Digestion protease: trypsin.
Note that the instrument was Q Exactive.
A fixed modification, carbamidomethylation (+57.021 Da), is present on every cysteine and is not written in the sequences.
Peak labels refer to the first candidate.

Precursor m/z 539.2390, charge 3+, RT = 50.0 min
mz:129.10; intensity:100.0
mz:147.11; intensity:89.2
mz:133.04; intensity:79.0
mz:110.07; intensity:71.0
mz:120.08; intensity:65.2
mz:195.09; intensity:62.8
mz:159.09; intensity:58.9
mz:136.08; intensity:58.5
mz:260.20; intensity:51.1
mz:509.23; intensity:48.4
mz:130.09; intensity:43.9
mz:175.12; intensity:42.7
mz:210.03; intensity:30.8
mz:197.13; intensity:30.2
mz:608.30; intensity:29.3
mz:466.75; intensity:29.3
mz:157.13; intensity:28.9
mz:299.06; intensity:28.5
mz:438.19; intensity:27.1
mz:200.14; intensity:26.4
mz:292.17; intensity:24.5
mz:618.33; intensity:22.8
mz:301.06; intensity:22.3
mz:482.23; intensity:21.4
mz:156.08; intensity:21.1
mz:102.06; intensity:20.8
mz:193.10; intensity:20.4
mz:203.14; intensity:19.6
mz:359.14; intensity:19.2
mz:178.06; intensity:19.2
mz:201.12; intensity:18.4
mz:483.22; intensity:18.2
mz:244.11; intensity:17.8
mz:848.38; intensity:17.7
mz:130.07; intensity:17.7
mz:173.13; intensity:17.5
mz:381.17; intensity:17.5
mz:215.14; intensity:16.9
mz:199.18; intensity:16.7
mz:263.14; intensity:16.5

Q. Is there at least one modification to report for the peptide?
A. None.

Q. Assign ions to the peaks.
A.
| m/z | ion |
|---|---|
| 147.11 | y1 |
| 260.20 | y2 |
| 618.33 | y5 |
| 848.38 | y7 |
| 195.09 | b2 |
| 381.17 | b3 |
| 438.19 | b4 |
| 509.23 | b5 |
| 608.30 | b6 |
| 129.10 | y1-18 |
| 130.09 | y1-17 |
| 359.14 | int. DGW |
| 110.07 | immonium H |
| 133.04 | immonium C(cam) |
| 159.09 | immonium W |

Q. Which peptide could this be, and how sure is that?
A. GHWGAVCDDGWDIK
Match confidence: high

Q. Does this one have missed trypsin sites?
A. No site was missed.

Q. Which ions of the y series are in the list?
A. y1, y2, y5 and y7.